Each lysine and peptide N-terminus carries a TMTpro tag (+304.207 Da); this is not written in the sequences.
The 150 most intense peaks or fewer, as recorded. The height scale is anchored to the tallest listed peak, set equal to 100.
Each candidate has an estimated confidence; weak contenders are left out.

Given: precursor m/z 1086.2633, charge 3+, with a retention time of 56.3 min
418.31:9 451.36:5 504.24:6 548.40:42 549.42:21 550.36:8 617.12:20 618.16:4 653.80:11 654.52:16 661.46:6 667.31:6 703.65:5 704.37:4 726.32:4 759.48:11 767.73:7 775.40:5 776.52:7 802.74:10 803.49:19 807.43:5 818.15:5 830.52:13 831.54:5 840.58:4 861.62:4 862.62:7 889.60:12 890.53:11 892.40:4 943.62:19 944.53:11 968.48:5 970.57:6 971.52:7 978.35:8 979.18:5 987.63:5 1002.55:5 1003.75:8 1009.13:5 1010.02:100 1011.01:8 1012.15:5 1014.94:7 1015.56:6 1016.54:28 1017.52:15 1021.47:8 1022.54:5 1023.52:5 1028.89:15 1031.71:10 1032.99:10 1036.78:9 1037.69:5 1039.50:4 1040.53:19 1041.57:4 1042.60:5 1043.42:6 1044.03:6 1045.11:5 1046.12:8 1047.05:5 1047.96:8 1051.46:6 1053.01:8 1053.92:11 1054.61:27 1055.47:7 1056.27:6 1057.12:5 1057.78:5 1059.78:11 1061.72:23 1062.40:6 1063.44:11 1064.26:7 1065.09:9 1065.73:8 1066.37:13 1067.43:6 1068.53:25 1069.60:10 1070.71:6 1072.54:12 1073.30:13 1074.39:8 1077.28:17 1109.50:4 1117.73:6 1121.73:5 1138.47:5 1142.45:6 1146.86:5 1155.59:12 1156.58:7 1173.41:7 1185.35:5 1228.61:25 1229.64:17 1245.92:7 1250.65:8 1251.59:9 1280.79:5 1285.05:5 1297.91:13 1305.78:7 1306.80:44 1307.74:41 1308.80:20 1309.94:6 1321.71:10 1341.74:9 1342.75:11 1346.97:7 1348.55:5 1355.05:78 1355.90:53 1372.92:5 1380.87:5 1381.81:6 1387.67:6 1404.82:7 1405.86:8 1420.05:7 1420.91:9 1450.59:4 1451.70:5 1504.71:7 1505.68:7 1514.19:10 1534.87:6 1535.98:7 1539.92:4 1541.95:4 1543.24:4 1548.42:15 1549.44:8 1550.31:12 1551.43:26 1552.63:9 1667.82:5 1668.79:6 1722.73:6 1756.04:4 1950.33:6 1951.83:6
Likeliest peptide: LMPENPTYAETAVEVPNKDPK via the M+1 peak
How sure: highly likely
Molecular formula: C127[13C]21H238N28[15N]6O44S | Protein match: E3 ubiquitin-protein ligase listerin (LTN1, O94822) | Organism: Homo sapiens | Measured neutral mass: 3255.768 Da (M+1 peak) | Residues the ladder does not order: M2-P3, P6-Y8, T11-V13, P16-D19
Ions assigned:
m/z 418.31: b1
m/z 451.36: y1
m/z 548.40: y2
m/z 775.40: b4
m/z 889.60: b5
m/z 1003.75: y13 2+
m/z 1250.65: b8
m/z 1305.78: y18 2+
m/z 1306.80: y6
m/z 1307.74: y6 isotope
m/z 1321.71: b9
m/z 1355.05: b19 2+
m/z 1405.86: y7
m/z 1450.59: b10
m/z 1534.87: y8
m/z 1535.98: y8 isotope

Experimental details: Sample origin: Homo sapiens. HEK293T cells were subjected to Torin1 treatment or withdrawal of single amino acids, and newly synthesized proteins were labelled with azidohomoalanine, enriched on streptavidin and quantified by TMTpro 16plex. Sample conditions: strain: HEK293T; material: cultured cells; extract: AHA-labelled newly synthesized proteins, streptavidin enrichment. Proteins were proteolysed with trypsin. Which instrument and fragmentation? Orbitrap Fusion Lumos and CID. Fragments were measured at unit resolution, so match them within 0.5 m/z.